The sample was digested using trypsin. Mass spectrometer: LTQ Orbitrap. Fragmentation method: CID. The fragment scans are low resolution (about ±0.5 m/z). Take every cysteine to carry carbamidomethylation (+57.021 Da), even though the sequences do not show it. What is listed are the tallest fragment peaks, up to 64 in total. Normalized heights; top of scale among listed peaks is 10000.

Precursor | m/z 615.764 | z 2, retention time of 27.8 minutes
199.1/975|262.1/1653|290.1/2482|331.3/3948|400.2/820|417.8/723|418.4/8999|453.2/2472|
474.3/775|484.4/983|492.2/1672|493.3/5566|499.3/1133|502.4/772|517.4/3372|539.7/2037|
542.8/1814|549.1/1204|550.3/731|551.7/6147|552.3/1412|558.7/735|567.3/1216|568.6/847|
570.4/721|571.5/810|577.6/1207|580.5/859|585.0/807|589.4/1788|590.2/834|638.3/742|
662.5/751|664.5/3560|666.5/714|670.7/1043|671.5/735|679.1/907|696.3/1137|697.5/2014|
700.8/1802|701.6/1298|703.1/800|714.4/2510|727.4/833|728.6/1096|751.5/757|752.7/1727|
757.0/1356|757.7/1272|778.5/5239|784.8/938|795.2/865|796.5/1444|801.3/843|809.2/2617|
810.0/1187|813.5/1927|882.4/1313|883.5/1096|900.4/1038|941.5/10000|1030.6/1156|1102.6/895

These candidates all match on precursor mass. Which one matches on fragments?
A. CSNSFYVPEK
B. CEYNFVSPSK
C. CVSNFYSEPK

It is B, CEYNFVSPSK. Matching the b and y ions to the spectrum gives 1 for A, 12 for B and 0 for C.

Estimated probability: 0.99
Fragment assignments: 331.3 is y3 | 418.4 is y4 | 517.4 is y5 | 664.5 is y6 | 778.5 is y7 | 941.5 is y8 | 290.1 is b2 | 453.2 is b3 | 567.3 is b4 | 714.4 is b5 | 813.5 is b6 | 900.4 is b7 | 696.3 is b5-H2O | 796.5 is b6-NH3 | 882.4 is b7-H2O | 262.1 is a2